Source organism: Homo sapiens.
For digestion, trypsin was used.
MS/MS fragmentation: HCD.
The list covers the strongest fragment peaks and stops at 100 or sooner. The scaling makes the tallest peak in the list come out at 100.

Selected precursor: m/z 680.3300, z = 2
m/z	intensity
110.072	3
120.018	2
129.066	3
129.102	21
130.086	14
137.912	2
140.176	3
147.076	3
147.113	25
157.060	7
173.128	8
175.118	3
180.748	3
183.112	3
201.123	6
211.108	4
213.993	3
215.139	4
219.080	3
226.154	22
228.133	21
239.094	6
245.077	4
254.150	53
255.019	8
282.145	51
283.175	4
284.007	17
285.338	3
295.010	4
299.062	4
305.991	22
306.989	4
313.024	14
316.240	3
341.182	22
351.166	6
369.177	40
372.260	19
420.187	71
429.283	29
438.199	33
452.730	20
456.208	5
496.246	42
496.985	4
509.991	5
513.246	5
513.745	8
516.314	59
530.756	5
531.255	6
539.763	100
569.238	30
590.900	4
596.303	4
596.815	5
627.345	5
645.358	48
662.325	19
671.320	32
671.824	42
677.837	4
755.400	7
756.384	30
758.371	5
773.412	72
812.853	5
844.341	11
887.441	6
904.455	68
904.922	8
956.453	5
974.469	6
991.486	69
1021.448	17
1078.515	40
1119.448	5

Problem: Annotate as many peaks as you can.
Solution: 147.113 y(1) +K | 372.260 y(3) +PK | 429.283 y(4) +G | 516.314 y(5) +S | 645.358 y(6) +E | 773.412 y(7) +Q | 904.455 y(8) +M | 452.730 y(8)++ | 991.486 y(9) +S | 496.246 y(9)++ | 1078.515 y(10) +S | 539.763 y(10)++ | 596.303 y(11)++ +I | 282.145 b(3) +[Gln->pyro-Glu]-QGI | 369.177 b(4) +S | 456.208 b(5) +S | 844.341 b(8) +MQE | 129.102 y(1)-H2O | 130.086 y(1)-NH3 | 627.345 y(6)-H2O | 755.400 y(7)-H2O | 756.384 y(7)-NH3 | 974.469 y(9)-NH3 | 530.756 y(10)-H2O++ | 531.255 y(10)-NH3++ | 351.166 b(4)-H2O | 438.199 b(5)-H2O | 569.238 b(6)-H2O | 254.150 a(3) | 341.182 a(4) | 671.320 p-H2O++ | 671.824 p-NH3++ | 173.128 int(IS-CO) | 183.112 int(IS-H2O) | 201.123 int(IS) | 219.080 int(SM) | 226.154 int(PK) | 283.175 int(GPK)

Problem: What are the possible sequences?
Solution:
- [Gln->pyro-Glu]-QGISSMQESGPKK | very high, 99%